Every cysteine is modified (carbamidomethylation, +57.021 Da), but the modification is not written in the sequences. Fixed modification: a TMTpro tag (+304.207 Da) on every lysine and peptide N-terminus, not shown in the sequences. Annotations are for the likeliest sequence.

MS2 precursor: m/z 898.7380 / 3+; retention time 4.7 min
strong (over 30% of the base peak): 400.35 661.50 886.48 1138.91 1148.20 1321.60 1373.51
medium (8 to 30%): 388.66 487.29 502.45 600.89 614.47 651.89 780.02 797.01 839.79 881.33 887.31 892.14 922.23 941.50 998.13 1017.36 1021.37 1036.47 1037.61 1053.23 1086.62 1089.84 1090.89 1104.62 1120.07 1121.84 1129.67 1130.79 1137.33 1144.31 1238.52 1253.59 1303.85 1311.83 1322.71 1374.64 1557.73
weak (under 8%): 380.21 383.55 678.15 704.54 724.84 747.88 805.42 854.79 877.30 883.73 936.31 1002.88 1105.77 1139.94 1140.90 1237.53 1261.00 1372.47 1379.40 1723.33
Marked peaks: [(400.35, "y4"), (487.29, "y5 +S"), (1036.47, "y12"), (1321.60, "y15 +PST"), (877.30, "y21^2"), (1021.37, "y25^2"), (941.50, "b8"), (1373.51, "b14"), (1557.73, "b16 +PS"), (1017.36, "b22^2"), (1104.62, "b24^2 +SS"), (1148.20, "b25^2 +S"), (1138.91, "b25-H2O^2"), (661.50, "y15^2 or y7"), (1322.71, "y15 13C"), (1374.64, "b14 13C")]
Candidate sequences:
1. SSSSGSGSGSGSGSPSTGSSGSSSSPGAR (prob. 0.99)
Modifications: only the fixed ones | Calculated monoisotopic mass: 2693.1933 Da | Precursor error: -0.4 ppm | Matched intensity: 47% | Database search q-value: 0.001 | Peptide ends: one end was not made by the enzyme | Order not shown by the fragments: S1-S4, G5-S8, G9-S14, P15-S16, G18-S22, P26-R29

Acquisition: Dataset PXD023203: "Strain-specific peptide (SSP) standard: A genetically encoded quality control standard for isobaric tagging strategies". Sample source (organism): Mus musculus. Experimental condition: material: liver; mixed channels: liver from 8 mouse strains (129S1/SvImJ, A/J, C57BL/6J, CAST/EiJ, NOD/ShiLtJ, NZO/HlLtJ, PWK/PhJ, WSB/EiJ). Protease used: trypsin. The instrument was Orbitrap Eclipse, and the fragmentation method was CID. Fragments were measured at unit resolution, so match them within 0.5 m/z.